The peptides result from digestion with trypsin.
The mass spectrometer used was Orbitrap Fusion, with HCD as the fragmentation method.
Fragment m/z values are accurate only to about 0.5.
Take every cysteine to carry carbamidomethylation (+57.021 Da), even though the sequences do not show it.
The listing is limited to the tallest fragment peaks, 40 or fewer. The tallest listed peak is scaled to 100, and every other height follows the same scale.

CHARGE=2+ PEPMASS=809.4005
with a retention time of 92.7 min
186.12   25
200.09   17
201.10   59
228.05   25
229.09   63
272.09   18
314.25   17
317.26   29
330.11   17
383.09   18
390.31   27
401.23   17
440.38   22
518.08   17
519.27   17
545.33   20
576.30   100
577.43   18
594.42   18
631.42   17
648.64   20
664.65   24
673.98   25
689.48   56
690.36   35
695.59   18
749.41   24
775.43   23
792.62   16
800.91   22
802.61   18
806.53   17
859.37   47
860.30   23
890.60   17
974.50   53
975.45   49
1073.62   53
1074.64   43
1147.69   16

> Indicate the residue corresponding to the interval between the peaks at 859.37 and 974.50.
With a residue mass of 115.03, aspartate (D) matches the gap of 115.13.

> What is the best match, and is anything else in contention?
  DLMGQVDGLLGEGTGR (0.99)

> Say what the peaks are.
{"390.31": "y4", "576.30": "y6", "689.48": "y7", "802.61": "y8", "859.37": "y9", "974.50": "y10", "1073.62": "y11", "695.59": "y14++", "229.09": "b2", "545.33": "b5", "201.10": "a2", "577.43": "y6 iso1", "860.30": "y9 iso1", "1074.64": "y11 iso1"}

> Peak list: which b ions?
b2 and b5.

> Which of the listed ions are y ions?
y4, y6, y7, y8, y9, y10, y11 and y14.

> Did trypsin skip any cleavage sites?
No missed sites.